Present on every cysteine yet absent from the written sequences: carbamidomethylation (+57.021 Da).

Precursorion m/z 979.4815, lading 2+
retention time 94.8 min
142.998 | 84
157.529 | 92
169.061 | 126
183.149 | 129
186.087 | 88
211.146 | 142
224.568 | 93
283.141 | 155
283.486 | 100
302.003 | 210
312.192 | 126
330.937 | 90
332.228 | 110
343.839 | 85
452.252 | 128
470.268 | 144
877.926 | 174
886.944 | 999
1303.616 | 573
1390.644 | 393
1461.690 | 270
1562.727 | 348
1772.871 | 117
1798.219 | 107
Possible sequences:
1. GQPLTASPDCEIIEDGKK | 90%
Monoisotopic mass: 1956.9463 Da
Matched intensity: 71%
Bond coverage: 7 of 17
Taxon: Homo sapiens
Precursor neutral mass: 1956.948 Da
Assignments:
142.998 | 84 "?"
157.529 | 92 "?"
169.061 | 126 "b2-NH3"
183.149 | 129 "?"
186.087 | 88 "b2"
211.146 | 142 "?"
224.568 | 93 "?"
283.141 | 155 "b3"
283.486 | 100 "?"
302.003 | 210 "?"
312.192 | 126 "int(PLT)"
330.937 | 90 "?"
332.228 | 110 "y3"
343.839 | 85 "?"
452.252 | 128 "?"
470.268 | 144 "?"
877.926 | 174 "y16-H2O++"
886.944 | 999 "y16++"
1303.616 | 573 "y11"
1390.644 | 393 "y12"
1461.690 | 270 "y13"
1562.727 | 348 "y14"
1772.871 | 117 "y16"
1798.219 | 107 "?"

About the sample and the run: The specimen is from Homo sapiens. Experimental condition: run type: pooled QC; method: Q Exactive HF-X, label-free data-dependent acquisition, unfractionated. Digestion: trypsin. Fragmented using HCD.